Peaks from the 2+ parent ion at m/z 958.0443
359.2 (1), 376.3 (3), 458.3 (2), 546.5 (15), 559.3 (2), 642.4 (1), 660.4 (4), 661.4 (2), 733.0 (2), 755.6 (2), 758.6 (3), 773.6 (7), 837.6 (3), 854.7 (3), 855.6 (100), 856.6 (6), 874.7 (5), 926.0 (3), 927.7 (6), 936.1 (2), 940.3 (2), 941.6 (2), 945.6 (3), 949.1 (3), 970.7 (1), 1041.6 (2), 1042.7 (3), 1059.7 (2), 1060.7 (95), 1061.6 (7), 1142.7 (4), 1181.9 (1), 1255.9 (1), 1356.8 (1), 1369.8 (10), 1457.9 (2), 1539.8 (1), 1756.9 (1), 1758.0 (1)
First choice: (+229.16)-EVTTLTADPPDGIK(+229.16)
ID confidence: 0.99
Chemical formula: C79[13C]8H145N17[15N]2O28; Mass error: +1.3 ppm; Organism: Homo sapiens; Measured neutral mass: 1914.074 Da
Explained peaks:
855.6,y6
1060.7,b8
546.5,y3
1369.8,b11
773.6,b5
1061.6,b8 13C
927.7,b7-H2O
874.7,b6
660.4,b4
1142.7,y9
949.1,parent-H2O 2+
945.6,b7
376.3,y1
837.6,y6-H2O
758.6,y5
1042.7,b8-H2O
755.6,b5-H2O
1457.9,y12
458.3,b2
642.4,b4-H2O

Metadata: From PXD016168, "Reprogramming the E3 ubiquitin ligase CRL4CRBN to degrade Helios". The material is from Homo sapiens. Recorded for this sample: run type: fraction series; strain: Jurkat; material: cells; health: T-cell acute lymphoblastic leukemia cell line; time: 4 hours; tmt channels: vehicle (DMSO) x3, ALV1 1 µM, ALV2 1 µM; fraction: 17. The protease here was trypsin. Spectra were recorded on Orbitrap Fusion Lumos using CID fragmentation. Fragment masses are of low resolution, good to about 0.5 m/z.